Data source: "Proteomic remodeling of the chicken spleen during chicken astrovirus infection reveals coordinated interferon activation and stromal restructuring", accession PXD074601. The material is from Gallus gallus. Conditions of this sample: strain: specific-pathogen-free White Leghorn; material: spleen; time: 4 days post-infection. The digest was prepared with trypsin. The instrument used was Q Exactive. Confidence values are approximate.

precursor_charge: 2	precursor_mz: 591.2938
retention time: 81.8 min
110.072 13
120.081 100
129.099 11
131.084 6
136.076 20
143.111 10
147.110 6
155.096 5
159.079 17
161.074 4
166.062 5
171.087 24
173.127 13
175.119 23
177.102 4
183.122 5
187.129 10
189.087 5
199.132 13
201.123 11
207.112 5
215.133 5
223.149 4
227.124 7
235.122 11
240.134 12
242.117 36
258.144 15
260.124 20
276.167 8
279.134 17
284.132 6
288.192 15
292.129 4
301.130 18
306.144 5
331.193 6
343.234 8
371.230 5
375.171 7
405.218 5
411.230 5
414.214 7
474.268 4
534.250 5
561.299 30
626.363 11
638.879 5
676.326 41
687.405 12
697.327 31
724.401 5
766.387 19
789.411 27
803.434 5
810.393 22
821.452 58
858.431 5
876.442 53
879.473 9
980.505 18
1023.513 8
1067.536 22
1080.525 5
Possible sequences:
1) TGFSLDSGELR, 99%
Mods: none
Formula: C50H80N14O19
Theoretical neutral mass: 1180.5724 Da
Mass error: +0.5 ppm
Intensity explained: 34%
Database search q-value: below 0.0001
Protein: NSFL1 cofactor p47 (NSFL1C, Q5ZK10)
Protein's organism: Gallus gallus
Observed mass: 1180.573 Da
Residues whose order the peaks leave open: G8-L10
Fragment annotation: {"imm(F)": 120.081, "y1": 175.119, "internal GFS": 292.129, "b3": 306.144, "b4-H2O": 375.171, "y4": 474.268, "y5": 561.299, "y6": 676.326, "y7": 789.411, "y8-H2O": 858.431, "y8": 876.442, "y9": 1023.513, "y10": 1080.525}
Likely co-fragmented peptide: ISGLIYEETR (2+), giving b2 201.123, b3 258.144, y2 276.167, b4 371.230, y4 534.250, y8 980.505, y9 1067.536